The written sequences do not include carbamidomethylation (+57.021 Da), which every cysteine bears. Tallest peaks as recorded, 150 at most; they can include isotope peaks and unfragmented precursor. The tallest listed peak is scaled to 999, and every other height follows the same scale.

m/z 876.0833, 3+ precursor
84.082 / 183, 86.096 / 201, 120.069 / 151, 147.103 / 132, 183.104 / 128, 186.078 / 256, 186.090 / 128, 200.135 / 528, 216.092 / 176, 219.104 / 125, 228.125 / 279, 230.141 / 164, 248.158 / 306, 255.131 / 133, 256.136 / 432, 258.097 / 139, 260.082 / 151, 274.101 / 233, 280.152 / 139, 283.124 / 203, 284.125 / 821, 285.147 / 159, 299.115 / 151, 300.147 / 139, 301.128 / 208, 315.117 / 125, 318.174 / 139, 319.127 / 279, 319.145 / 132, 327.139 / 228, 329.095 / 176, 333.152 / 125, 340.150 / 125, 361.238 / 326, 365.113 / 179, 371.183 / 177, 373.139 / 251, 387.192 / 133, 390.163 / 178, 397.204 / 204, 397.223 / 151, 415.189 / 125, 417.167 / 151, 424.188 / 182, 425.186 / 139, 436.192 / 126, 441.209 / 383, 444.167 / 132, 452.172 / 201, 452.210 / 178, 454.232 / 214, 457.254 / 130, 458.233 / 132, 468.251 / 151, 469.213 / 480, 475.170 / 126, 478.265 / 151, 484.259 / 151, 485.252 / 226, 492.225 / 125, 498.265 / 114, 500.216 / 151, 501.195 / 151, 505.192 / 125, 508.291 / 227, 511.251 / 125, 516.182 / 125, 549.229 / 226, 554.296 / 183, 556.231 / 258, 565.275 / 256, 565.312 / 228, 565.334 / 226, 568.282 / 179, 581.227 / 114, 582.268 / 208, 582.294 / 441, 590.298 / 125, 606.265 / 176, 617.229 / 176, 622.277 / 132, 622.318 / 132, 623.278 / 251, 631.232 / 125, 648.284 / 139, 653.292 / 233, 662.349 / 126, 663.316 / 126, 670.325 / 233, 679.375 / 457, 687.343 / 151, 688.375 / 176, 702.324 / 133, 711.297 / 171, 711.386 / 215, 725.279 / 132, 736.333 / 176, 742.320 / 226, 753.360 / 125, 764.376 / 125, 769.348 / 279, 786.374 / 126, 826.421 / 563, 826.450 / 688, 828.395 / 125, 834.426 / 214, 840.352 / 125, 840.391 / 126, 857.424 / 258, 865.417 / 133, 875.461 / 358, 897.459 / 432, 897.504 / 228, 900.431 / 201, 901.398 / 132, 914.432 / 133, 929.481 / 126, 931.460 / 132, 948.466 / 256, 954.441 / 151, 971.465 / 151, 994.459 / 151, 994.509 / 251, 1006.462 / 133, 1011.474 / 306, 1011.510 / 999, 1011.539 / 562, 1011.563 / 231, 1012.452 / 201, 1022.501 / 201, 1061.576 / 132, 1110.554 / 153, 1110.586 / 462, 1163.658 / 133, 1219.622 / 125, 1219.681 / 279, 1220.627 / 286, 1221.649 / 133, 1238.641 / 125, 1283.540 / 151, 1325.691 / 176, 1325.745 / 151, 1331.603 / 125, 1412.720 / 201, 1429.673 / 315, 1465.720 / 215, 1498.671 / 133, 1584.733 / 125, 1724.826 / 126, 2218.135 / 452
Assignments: 826.45 (y7), 1011.54 (y9), 469.21 (b4), 1110.59 (y10), 679.38 (y6), 582.29 (b5), 361.24 (y3), 248.16 (y2), 1220.63 (y23++), 565.28 (b5-NH3), 994.51 (y9-NH3), 565.33 (y5), 900.43 (b8), 1022.50 (y20++), 86.10 (immonium L/I), 1412.72 (y13), 84.08 (immonium K-NH3), 568.28 (PWLGN internal), 736.33 (b7-NH3), 1325.69 (y12), 954.44 (b9-NH3), 397.22 (PWL internal), 971.47 (b9), 1221.65 (y11-NH3), 1498.67 (b15-NH3), 186.09 (b2), 662.35 (y6-NH3), 333.15 (NFA internal), 753.36 (b7), 1238.64 (y11)
ID: ANPWLGNFAAGNSSQVNAFNGFITK at M+1
Estimated confidence: 0.70
Other candidates: ANPWLGNFAAGN(deam)SSQVNAFNGFITK, probability 0.15
A deamidated peptide is hard to tell from a heavier isotope of the unmodified one.

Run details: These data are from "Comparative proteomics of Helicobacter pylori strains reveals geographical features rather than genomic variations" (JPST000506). Sample conditions: organism: Helicobacter pylori. Digested with trypsin.